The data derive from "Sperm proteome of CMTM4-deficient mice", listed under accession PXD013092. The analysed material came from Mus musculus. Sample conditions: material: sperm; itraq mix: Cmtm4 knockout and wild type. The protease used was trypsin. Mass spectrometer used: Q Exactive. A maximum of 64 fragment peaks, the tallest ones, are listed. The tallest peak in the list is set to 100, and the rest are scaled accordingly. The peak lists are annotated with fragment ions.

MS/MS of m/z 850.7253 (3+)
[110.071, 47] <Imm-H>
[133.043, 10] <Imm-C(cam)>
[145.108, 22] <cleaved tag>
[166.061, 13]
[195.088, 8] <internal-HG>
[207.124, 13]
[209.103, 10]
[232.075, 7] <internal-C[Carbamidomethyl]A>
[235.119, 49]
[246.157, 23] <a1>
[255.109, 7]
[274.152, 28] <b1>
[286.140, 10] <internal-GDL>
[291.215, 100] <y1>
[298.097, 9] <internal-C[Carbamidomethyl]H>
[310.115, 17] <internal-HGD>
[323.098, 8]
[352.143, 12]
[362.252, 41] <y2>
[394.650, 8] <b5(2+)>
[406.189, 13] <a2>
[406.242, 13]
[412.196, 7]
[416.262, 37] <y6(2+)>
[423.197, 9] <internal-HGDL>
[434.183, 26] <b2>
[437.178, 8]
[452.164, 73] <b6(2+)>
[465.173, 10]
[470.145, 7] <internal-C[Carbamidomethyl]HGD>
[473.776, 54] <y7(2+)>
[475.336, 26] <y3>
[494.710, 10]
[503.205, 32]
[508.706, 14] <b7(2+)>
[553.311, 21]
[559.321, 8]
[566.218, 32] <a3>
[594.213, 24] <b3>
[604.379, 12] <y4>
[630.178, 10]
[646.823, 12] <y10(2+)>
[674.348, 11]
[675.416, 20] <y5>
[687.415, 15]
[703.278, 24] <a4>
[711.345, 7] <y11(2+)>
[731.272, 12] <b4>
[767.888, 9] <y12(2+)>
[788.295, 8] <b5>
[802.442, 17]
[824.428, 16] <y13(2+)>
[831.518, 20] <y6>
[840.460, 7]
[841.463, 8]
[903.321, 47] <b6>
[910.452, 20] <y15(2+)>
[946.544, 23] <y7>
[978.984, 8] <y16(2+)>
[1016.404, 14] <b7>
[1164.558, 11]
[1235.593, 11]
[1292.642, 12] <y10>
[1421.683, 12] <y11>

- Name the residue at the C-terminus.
  K (lysine).

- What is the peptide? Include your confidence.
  {"[iTRAQ4plex]-EC[Carbamidomethyl]C[Carbamidomethyl]HGDLLEC[Carbamidomethyl]ADDRAELAK[iTRAQ4plex]": "confident"}